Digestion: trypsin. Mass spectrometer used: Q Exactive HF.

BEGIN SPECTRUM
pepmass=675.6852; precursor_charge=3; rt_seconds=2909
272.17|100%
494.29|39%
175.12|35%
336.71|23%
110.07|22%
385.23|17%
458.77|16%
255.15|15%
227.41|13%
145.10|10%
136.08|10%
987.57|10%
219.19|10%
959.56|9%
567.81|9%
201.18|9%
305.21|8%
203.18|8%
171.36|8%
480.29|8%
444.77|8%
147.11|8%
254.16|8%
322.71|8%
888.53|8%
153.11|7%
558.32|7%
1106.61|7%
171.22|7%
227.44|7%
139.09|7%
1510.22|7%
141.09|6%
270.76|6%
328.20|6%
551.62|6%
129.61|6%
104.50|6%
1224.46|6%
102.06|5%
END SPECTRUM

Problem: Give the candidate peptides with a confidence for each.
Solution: (itraq8)-RGGPPFAFVEFEDPR
Est. probability: 0.99

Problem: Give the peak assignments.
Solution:
y2 272.17
b7++ 494.29
y1 175.12
b4++ 336.71
b5++ 385.23
b6++ 458.77
y2-NH3 255.15
b7 987.57
b8++ 567.81
cleaved tag 305.21
y2-H2O 254.16
b3-NH3 558.32
b4-NH3++ 328.20
imm(E) 102.06

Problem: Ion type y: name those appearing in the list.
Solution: y1 and y2.

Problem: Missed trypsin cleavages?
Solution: Uncut after R1; total 1.